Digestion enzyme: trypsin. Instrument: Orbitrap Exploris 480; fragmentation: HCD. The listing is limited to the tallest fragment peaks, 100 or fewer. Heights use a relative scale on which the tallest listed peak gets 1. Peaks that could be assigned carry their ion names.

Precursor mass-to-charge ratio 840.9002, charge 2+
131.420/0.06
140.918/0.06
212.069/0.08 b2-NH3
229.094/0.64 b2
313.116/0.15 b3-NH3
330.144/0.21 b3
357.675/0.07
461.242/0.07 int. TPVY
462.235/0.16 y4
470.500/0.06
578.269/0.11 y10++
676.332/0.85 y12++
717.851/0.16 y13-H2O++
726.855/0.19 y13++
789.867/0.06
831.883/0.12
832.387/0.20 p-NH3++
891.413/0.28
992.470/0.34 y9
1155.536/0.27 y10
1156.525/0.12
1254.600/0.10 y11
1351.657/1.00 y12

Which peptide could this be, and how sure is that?
NNTPVYTGEKDEASR [99%]

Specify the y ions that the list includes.
y4, y9, y10, y11, y12 and y13.

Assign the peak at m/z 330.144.
m/z 330.144 is identified as b3, representing the first 3 residues (NNT), charge 1+.